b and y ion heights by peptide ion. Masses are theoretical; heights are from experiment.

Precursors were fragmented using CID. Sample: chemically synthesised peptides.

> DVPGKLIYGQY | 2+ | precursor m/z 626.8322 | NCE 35
• 182.081 → 1 y1
• 215.103 → 1 b2
• 249.140 → 1 b5^2
• 310.140 → 1 y2
• 312.155 → 1 b3
• 367.161 → 2 y3
• 369.177 → 1 b4
• 471.258 → 1 y8^2
• 472.266 → 1 b9^2
• 497.272 → 1 b5
• 519.785 → 100 y9^2
• 530.225 → 6 y4
• 536.295 → 2 b10^2
• 569.319 → 1 y10^2
• 610.356 → 1 b6
• 643.309 → 1 y5
• 723.440 → 5 b7
• 756.393 → 1 y6
• 884.488 → 1 y7
• 886.503 → 3 b8
• 941.509 → 1 y8
• 943.525 → 1 b9
• 1038.562 → 5 y9
• 1071.583 → 1 b10

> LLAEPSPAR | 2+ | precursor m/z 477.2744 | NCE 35
• 175.119 → 1 y1
• 215.624 → 1 y4^2
• 227.175 → 25 b2
• 246.156 → 1 y2
• 264.150 → 4 y5^2
• 298.213 → 9 b3
• 328.672 → 1 y6^2
• 343.209 → 2 y3
• 364.190 → 5 y7^2
• 420.732 → 2 y8^2
• 427.255 → 58 b4
• 430.241 → 2 y4
• 524.308 → 1 b5
• 527.294 → 100 y5
• 611.340 → 1 b6
• 656.336 → 15 y6
• 708.393 → 1 b7
• 727.373 → 72 y7
• 779.430 → 1 b8
• 840.457 → 1 y8

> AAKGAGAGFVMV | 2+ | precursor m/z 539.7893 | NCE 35
• 249.127 → 30 y2
• 264.150 → 1 b7^2
• 271.176 → 3 b3
• 328.198 → 2 b4
• 348.195 → 6 y3
• 366.195 → 2 b9^2
• 399.235 → 13 b5
• 415.730 → 19 b10^2
• 456.257 → 5 b6
• 468.752 → 8 y10^2
• 481.250 → 71 b11^2
• 495.264 → 14 y4
• 504.271 → 4 y11^2
• 527.294 → 11 b7
• 552.285 → 3 y5
• 584.315 → 3 b8
• 623.322 → 3 y6
• 680.344 → 13 y7
• 731.383 → 21 b9
• 751.381 → 4 y8
• 808.402 → 12 y9
• 830.452 → 100 b10
• 936.497 → 7 y10
• 961.492 → 17 b11
• 1007.534 → 1 y11

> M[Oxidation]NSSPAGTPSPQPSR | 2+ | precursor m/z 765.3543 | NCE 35
• 262.086 → 15 b2
• 262.151 → 15 y2
• 349.118 → 6 b3
• 359.204 → 42 y3
• 436.150 → 14 b4
• 463.738 → 1 y9^2
• 487.262 → 2 y4
• 499.257 → 1 y10^2
• 533.202 → 1 b5
• 547.783 → 13 y11^2
• 584.315 → 45 y5
• 591.299 → 6 y12^2
• 604.240 → 8 b6
• 634.815 → 3 y13^2
• 661.261 → 6 b7
• 671.347 → 8 y6
• 691.837 → 2 y14^2
• 768.400 → 3 y7
• 859.361 → 1 b9
• 869.448 → 17 y8
• 926.469 → 37 y9
• 946.393 → 10 b10
• 997.506 → 6 y10
• 1043.446 → 1 b11
• 1094.559 → 100 y11
• 1171.505 → 26 b12
• 1181.591 → 23 y12
• 1268.558 → 10 b13
• 1268.623 → 10 y13
• 1355.590 → 3 b14
• 1382.666 → 1 y14

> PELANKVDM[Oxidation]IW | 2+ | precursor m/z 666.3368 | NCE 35
• 205.097 → 6 y1
• 227.103 → 21 b2
• 318.181 → 13 y2
• 327.184 → 1 b6^2
• 340.187 → 23 b3
• 404.207 → 3 y6^2
• 411.224 → 16 b4
• 434.232 → 3 b8^2
• 461.229 → 2 y7^2
• 465.217 → 11 y3
• 507.750 → 22 b9^2
• 525.267 → 19 b5
• 553.289 → 8 y9^2
• 564.292 → 100 b10^2
• 580.244 → 10 y4
• 617.810 → 9 y10^2
• 653.362 → 20 b6
• 679.312 → 3 y5
• 752.430 → 19 b7
• 807.407 → 10 y6
• 867.457 → 22 b8
• 921.450 → 26 y7
• 992.487 → 24 y8
• 1014.492 → 26 b9
• 1105.571 → 37 y9
• 1127.577 → 23 b10
• 1234.614 → 4 y10

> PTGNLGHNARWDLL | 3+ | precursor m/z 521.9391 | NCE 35
• 199.108 → 5 b2
• 245.186 → 3 y2
• 256.129 → 1 b3
• 339.172 → 10 b7^2
• 351.700 → 1 y5^2
• 360.213 → 1 y3
• 370.172 → 2 b4
• 387.219 → 1 y6^2
• 396.193 → 7 b8^2
• 431.712 → 1 b9^2
• 444.240 → 2 y7^2
• 483.256 → 3 b5
• 512.770 → 34 y8^2
• 540.278 → 3 b6
• 541.281 → 4 y9^2
• 546.292 → 1 y4
• 597.823 → 3 y10^2
• 602.802 → 4 b11^2
• 660.316 → 45 b12^2
• 677.337 → 2 b7
• 683.355 → 50 y12^2
• 702.393 → 8 y5
• 716.858 → 100 b13^2
• 733.879 → 85 y13^2
• 773.430 → 8 y6
• 791.379 → 1 b8
• 862.417 → 1 b9
• 887.473 → 15 y7
• 1024.532 → 1 y8
• 1081.554 → 1 y9
• 1194.638 → 1 y10

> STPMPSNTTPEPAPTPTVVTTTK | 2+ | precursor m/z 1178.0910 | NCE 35
• 349.208 → 1 y3
• 417.180 → 1 b4
• 450.256 → 4 y4
• 514.233 → 1 b5
• 549.324 → 4 y5
• 558.319 → 1 y11^2
• 601.265 → 1 b6
• 606.845 → 1 y12^2
• 648.393 → 2 y6
• 671.367 → 1 y13^2
• 715.308 → 1 b7
• 719.893 → 1 y14^2
• 749.440 → 1 y7
• 770.417 → 1 y15^2
• 816.356 → 2 b8
• 846.493 → 14 y8
• 877.962 → 1 y17^2
• 917.403 → 6 b9
• 921.478 → 1 y18^2
• 947.541 → 2 y9
• 970.005 → 34 y19^2
• 1014.456 → 1 b10
• 1035.525 → 1 y20^2
• 1044.594 → 23 y10
• 1084.051 → 62 y21^2
• 1115.631 → 2 y11
• 1134.575 → 2 y22^2
• 1143.499 → 7 b11
• 1212.683 → 39 y12
• 1240.551 → 1 b12
• 1311.589 → 6 b13
• 1341.726 → 2 y13
• 1408.641 → 1 b14
• 1438.779 → 100 y14
• 1509.689 → 5 b15
• 1539.826 → 18 y15
• 1606.742 → 1 b16
• 1640.874 → 8 y16
• 1707.789 → 1 b17
• 1754.917 → 3 y17
• 1806.858 → 3 b18
• 1841.949 → 1 y18
• 1905.926 → 4 b19
• 1939.002 → 8 y19

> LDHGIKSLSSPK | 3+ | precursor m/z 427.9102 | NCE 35
• 147.113 → 4 y1
• 166.102 → 1 y3^2
• 212.103 → 1 b4^2
• 229.118 → 15 b2
• 244.166 → 11 y2
• 266.160 → 2 y5^2
• 268.645 → 1 b5^2
• 309.676 → 11 y6^2
• 331.198 → 6 y3
• 332.692 → 44 b6^2
• 366.177 → 13 b3
• 373.724 → 11 y7^2
• 376.208 → 12 b7^2
• 418.230 → 60 y4
• 423.199 → 3 b4
• 430.266 → 1 y8^2
• 432.751 → 1 b8^2
• 458.777 → 28 y9^2
• 476.267 → 3 b9^2
• 519.783 → 12 b10^2
• 527.306 → 100 y10^2
• 531.314 → 39 y5
• 536.283 → 81 b5
• 568.309 → 18 b11^2
• 584.820 → 46 y11^2
• 618.346 → 49 y6
• 664.378 → 23 b6
• 746.441 → 3 y7
• 751.410 → 1 b7
• 859.525 → 1 y8
• 864.494 → 1 b8
• 916.546 → 2 y9
• 951.526 → 1 b9
• 1038.558 → 1 b10

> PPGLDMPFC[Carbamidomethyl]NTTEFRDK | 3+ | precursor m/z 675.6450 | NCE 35
• 195.113 → 1 b2
• 252.134 → 4 b3
• 262.140 → 6 y2
• 283.158 → 8 y4^2
• 347.680 → 5 y5^2
• 365.218 → 10 b4
• 398.203 → 25 y6^2
• 418.241 → 9 y3
• 448.727 → 28 y7^2
• 480.245 → 53 b5
• 505.749 → 24 y8^2
• 565.309 → 44 y4
• 585.764 → 35 y9^2
• 611.286 → 100 b6
• 659.298 → 36 y10^2
• 694.352 → 48 y5
• 707.825 → 44 y11^2
• 708.339 → 44 b7
• 773.345 → 90 y12^2
• 795.400 → 67 y6
• 830.858 → 43 y13^2
• 855.407 → 72 b8
• 882.398 → 72 b15^2
• 887.400 → 17 y14^2
• 896.447 → 36 y7
• 1010.490 → 32 y8
• 1015.438 → 17 b9
• 1129.480 → 10 b10
• 1170.521 → 5 y9
• 1230.528 → 7 b11
• 1317.589 → 1 y10
• 1331.576 → 1 b12
• 1414.642 → 2 y11
• 1460.618 → 3 b13
• 1545.682 → 3 y12

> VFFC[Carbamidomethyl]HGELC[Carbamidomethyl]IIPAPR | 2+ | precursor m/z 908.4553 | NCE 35
• 272.172 → 4 y2
• 343.209 → 2 y3
• 394.213 → 4 b3
• 439.187 → 1 b7^2
• 440.262 → 76 y4
• 470.276 → 1 y8^2
• 495.729 → 1 b8^2
• 553.346 → 50 y5
• 554.243 → 7 b4
• 563.308 → 2 y10^2
• 575.744 → 1 b9^2
• 631.837 → 25 y11^2
• 632.286 → 11 b10^2
• 666.430 → 20 y6
• 691.302 → 21 b5
• 711.853 → 22 y12^2
• 737.354 → 1 b12^2
• 748.324 → 16 b6
• 785.387 → 50 y13^2
• 821.399 → 11 b14^2
• 826.460 → 32 y7
• 858.921 → 18 y14^2
• 877.366 → 58 b7
• 939.544 → 38 y8
• 990.450 → 27 b8
• 1068.587 → 34 y9
• 1125.609 → 100 y10
• 1150.481 → 16 b9
• 1262.667 → 42 y11
• 1263.565 → 61 b10
• 1376.649 → 95 b11
• 1422.698 → 15 y12
• 1473.702 → 1 b12
• 1544.739 → 6 b13
• 1569.766 → 3 y13
• 1641.792 → 5 b14

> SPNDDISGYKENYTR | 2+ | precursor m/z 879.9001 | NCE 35
• 276.167 → 2 y2
• 299.135 → 1 b3
• 414.162 → 11 b4
• 439.230 → 6 y3
• 487.241 → 1 y7^2
• 515.751 → 2 y8^2
• 529.189 → 20 b5
• 539.246 → 2 b10^2
• 553.273 → 27 y4
• 559.267 → 7 y9^2
• 615.809 → 13 y10^2
• 642.273 → 10 b6
• 673.323 → 13 y11^2
• 682.315 → 33 y5
• 729.305 → 6 b7
• 730.836 → 16 y12^2
• 742.320 → 1 b13^2
• 786.326 → 3 b8
• 787.858 → 30 y13^2
• 792.844 → 3 b14^2
• 810.410 → 33 y6
• 836.384 → 35 y14^2
• 949.390 → 4 b9
• 973.474 → 15 y7
• 1030.495 → 47 y8
• 1077.485 → 4 b10
• 1117.527 → 100 y9
• 1206.527 → 8 b11
• 1230.611 → 40 y10
• 1320.570 → 2 b12
• 1345.638 → 15 y11
• 1460.665 → 7 y12
• 1483.634 → 2 b13
• 1574.708 → 7 y13
• 1584.681 → 2 b14
• 1671.761 → 1 y14